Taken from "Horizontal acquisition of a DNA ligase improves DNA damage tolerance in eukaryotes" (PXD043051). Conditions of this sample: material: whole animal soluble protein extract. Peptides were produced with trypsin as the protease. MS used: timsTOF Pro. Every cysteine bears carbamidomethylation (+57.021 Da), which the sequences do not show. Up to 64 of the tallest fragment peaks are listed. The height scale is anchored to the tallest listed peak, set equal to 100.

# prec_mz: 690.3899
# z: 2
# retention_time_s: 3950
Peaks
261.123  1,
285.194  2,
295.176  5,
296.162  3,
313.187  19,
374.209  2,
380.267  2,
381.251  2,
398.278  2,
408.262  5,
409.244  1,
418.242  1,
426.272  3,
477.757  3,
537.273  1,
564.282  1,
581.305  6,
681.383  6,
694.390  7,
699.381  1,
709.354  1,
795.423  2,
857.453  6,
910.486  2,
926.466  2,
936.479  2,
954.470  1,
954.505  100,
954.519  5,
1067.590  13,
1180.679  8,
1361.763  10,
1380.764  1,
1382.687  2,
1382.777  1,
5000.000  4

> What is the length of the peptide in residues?
Length: 12 residues.

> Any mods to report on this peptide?
No, none.

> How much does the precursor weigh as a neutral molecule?
The expression (m/z − 1.00728) × 2 evaluates to 1378.765 Da.

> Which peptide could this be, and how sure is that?
QALIPYLYTAAR
Certainty: 0.99

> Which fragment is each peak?
954.505 [y8], 313.187 [b3], 1067.590 [y9], 1180.679 [y10], 694.390 [y6], 681.383 [p-18(2+)], 857.453 [y7], 581.305 [y5], 295.176 [b3-18], 408.262 [b4-18], 426.272 [b4], 477.757 [y8(2+)], 296.162 [b3-17], 285.194 [a3], 398.278 [a4], 374.209 [int(IPY)], 709.354 [int(PYLYTA)], 261.123 [int(PY)], 418.242 [y4], 537.273 [int(PYLY)], 409.244 [b4-17], 564.282 [y5-17]

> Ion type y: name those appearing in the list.
y4, y5, y6, y7, y8, y9 and y10.

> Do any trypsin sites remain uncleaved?
No missed cleavages.

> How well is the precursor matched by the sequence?
+3.2 ppm, based on a calculated m/z of 690.3877.